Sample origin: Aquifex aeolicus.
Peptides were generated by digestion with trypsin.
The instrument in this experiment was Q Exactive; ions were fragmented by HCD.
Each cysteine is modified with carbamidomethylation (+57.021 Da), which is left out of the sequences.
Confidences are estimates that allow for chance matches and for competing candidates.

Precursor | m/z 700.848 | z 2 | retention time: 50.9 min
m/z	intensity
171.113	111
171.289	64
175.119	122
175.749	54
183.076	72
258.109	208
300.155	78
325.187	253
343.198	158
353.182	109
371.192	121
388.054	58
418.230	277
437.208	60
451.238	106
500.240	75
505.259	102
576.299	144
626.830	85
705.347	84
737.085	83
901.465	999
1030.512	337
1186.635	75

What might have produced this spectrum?
EAGIEPVEASPSSK
Confidence: almost certain

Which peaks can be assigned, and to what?
418.230 (y4) | 505.259 (y5) | 576.299 (y6) | 705.347 (y7) | 901.465 (y9) | 451.238 (y9^2) | 1030.512 (y10) | 258.109 (b3) | 371.192 (b4) | 500.240 (b5) | 183.076 (b2-18) | 353.182 (b4-18) | 343.198 (a4) | 171.113 (internal GI) | 300.155 (internal GIE)

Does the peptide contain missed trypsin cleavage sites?
Missed sites: 0.

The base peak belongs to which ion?
At m/z 901.465 the ion is y9, which denotes the last 9 residues (PVEASPSSK), charge 1+.